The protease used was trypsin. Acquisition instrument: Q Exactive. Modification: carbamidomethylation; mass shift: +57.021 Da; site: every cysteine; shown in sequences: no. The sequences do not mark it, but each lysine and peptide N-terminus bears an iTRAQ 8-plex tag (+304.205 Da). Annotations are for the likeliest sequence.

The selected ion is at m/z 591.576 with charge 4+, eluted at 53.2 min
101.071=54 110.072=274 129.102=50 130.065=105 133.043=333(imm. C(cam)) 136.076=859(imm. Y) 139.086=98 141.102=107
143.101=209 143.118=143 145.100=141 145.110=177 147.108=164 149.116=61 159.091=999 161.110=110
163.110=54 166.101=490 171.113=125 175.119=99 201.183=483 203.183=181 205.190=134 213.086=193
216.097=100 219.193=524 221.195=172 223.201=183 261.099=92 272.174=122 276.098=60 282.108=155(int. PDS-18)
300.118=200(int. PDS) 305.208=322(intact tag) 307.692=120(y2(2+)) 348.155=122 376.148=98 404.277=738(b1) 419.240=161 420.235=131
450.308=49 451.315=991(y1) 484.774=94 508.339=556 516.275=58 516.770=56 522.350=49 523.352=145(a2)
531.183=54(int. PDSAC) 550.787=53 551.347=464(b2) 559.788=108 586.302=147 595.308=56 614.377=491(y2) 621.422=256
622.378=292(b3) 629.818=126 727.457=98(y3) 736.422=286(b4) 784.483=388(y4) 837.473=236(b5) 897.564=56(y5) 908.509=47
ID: VFANTPDSACVIGLYK
How sure: 99%
Formula: C93[13C]14H171N25[15N]2O30S
Monoisotopic mass: 2362.2816 Da
Source protein: ATP-dependent 6-phosphofructokinase (PFK, A0A142G5I6)
Residues the ladder does not order: P6-V11